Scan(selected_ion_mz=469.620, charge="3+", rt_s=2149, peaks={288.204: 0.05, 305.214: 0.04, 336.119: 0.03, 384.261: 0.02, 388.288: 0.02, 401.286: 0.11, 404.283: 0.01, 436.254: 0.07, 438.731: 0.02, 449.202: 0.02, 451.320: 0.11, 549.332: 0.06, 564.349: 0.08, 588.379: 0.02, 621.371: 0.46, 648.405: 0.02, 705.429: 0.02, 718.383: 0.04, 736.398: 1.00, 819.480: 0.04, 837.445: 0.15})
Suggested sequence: [TMTpro]-MIVGNHK[TMTpro] (confidence 90%)
Formula: C50[13C]14H109N13[15N]4O15S; Backbone bonds with an ion: 5 of 6; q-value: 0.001; From protein: Glycerol-3-phosphate acyltransferase 4 (GPAT4, Q86UL3); Position in protein: 445-451; Observed mass: 1405.838 Da
Peak labels: y1 at 451.320 | b1 at 436.254 | intact tag at 305.214 | y2 at 588.379 | b3 at 648.405 | b4 at 705.429

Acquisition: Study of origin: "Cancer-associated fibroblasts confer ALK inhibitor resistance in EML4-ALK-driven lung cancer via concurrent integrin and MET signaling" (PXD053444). The sample was prepared from Homo sapiens. Conditions of this sample: run type: fraction series; extract: whole proteome (no phospho-enrichment); tmt channels: vehicle (DMSO) or ALK inhibitor (AL1), monoculture or coculture with fibroblasts, 4 replicates each; fraction: 23. Protease used: trypsin. Instrument used: Q Exactive.